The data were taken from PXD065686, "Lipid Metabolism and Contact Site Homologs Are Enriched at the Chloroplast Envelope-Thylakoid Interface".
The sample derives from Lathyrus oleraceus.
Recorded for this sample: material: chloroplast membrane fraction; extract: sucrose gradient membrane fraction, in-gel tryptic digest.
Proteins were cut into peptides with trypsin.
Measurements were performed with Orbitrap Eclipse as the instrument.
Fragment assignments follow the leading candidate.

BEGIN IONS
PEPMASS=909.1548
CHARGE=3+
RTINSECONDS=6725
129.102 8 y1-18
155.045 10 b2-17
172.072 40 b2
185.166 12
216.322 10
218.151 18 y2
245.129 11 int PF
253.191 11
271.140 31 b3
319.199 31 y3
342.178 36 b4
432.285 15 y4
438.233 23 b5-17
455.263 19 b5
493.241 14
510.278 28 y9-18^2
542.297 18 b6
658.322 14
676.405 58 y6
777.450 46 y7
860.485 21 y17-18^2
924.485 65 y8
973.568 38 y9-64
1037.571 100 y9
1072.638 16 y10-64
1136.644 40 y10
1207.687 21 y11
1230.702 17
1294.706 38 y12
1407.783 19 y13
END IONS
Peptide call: GNVALSVVM[Oxidation]TAASTLSAVIM[Oxidation]TPFLTAK, probability 99%
Backbone bonds with an ion: 16 of 26; Species: Pisum sativum; Neutral mass: 2724.443 Da; Order taken from the database: G1-N2, V7-T14, P22-F23, A26-K27